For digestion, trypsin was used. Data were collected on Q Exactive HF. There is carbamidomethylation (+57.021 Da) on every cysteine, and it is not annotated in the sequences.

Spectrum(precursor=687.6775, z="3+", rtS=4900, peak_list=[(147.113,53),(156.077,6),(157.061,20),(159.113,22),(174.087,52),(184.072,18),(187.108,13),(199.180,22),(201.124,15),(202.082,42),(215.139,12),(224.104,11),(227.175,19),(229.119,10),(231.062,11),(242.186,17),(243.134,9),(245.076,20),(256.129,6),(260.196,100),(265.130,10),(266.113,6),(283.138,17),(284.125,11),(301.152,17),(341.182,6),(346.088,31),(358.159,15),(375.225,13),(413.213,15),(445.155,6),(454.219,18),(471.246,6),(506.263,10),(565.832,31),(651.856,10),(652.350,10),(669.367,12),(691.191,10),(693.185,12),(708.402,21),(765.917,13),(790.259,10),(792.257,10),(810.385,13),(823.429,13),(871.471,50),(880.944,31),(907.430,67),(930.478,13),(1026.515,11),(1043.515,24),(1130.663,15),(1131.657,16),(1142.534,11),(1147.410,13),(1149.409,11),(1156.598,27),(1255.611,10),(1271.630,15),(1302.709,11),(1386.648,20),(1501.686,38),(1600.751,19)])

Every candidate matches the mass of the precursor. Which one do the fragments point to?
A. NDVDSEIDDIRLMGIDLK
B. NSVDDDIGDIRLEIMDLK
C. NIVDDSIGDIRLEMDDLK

B
b and y ions matched to peaks: 4 for A, 15 for B and 4 for C.

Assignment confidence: high, 99%
Labelled peaks:
* 147.113 = y1
* 260.196 = y2
* 375.225 = y3
* 506.263 = y4
* 1130.663 = y9
* 565.832 = y9^2
* 1302.709 = y11
* 651.856 = y11^2
* 708.402 = y12^2
* 765.917 = y13^2
* 823.429 = y14^2
* 880.944 = y15^2
* 930.478 = y16^2
* 202.082 = b2
* 301.152 = b3
* 242.186 = y2-H2O
* 184.072 = b2-H2O
* 283.138 = b3-H2O
* 284.125 = b3-NH3
* 174.087 = a2
* 159.113 = int. SV-CO
* 187.108 = int. SV
* 201.124 = int. DI-CO
* 215.139 = int. LE-CO
* 229.119 = int. DI
* 231.062 = int. DD
* 243.134 = int. LE
* 346.088 = int. DDD
* 445.155 = int. VDDD
* 1131.657 = y9 iso1